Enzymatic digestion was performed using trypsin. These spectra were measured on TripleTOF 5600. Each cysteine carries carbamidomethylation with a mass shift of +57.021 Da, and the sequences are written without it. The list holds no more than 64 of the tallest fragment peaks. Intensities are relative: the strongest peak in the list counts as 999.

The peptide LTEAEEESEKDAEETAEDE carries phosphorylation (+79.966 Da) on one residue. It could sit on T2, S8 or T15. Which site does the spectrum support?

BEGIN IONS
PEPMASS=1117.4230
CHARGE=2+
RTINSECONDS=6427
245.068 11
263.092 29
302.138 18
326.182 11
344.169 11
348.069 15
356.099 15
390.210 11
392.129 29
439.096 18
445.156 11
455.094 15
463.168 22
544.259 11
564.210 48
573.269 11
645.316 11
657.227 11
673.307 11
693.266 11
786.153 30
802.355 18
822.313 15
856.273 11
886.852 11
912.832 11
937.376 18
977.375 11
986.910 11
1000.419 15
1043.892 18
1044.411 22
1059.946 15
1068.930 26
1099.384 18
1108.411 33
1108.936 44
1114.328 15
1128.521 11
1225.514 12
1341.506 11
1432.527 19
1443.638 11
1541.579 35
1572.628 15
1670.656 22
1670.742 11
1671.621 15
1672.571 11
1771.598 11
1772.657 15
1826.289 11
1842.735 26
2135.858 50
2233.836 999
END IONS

Localized to S8: LTEAEEES[Phospho]EKDAEETAEDE. Compatible with b5 at 544.259, b7 at 802.355 and y12 at 1432.527: S8. Not compatible: T2. Agreement with y5 at 564.210, b13 at 1541.579 and b14 at 1670.656 is found for S8 but not for T15.

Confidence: confident
Peak labels:
2233.84  prec
564.21  y5
1541.58  b13
1108.41  prec-H2O^2
263.09  y2
392.13  y3
1842.74  b16
463.17  y4
1670.66  b14
1432.53  y12
302.14  internal-TEA
802.36  b7
1043.89  b18^2
822.31  y7
1000.42  b9-H3PO4
1572.63  b14-H3PO4
1128.52  b10-H3PO4
445.16  y4-H2O
544.26  b5
645.32  a6
673.31  b6
693.27  y6
977.38  b17-H2O^2
1341.51  b11
1443.64  b13-H3PO4
1672.57  y14-H2O